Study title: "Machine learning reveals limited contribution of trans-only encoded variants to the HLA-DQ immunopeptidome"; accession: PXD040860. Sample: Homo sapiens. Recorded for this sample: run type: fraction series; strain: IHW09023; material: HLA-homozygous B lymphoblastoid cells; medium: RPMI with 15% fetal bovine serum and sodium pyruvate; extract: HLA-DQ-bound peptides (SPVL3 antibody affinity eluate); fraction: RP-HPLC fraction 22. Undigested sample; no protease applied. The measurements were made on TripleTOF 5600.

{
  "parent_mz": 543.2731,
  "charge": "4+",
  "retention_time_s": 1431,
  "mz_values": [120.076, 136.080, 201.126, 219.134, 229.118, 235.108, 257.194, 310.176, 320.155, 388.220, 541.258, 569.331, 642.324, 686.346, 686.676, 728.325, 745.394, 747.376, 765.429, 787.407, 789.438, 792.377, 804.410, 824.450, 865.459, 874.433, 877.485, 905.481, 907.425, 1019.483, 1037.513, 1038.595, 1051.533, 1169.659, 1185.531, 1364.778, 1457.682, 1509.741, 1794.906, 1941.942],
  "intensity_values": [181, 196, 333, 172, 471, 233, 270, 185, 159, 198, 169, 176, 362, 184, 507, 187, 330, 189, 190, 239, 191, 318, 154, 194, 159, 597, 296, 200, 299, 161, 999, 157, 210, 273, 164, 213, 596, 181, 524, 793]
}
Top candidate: LDFSSKLDNIYSSDKFYK (probable, 90%)
Modified residues: none
Chemical formula: C100H148N22O32
Precursor mass error: +0.1 ppm
Explained intensity: 39%
Cleavages seen: 7 of 17
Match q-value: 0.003
Source protein: Apolipoprotein B-100 (APOB, P04114)
Species: Homo sapiens
Observed mass: 2169.063 Da
Order taken from the database: S4-I10, S13-F16, Y17-K18
Assigned peaks:
| m/z | ion |
|---|---|
| 201.126 | a2+ |
| 229.118 | b2+ |
| 310.176 | y2+ |
| 686.346 | y17+++ |
| 787.407 | y6+ |
| 874.433 | y7+ |
| 1019.483 | y8-H2O+ |
| 1037.513 | y8+ |
| 1794.906 | y15+ |
| 1941.942 | y16+ |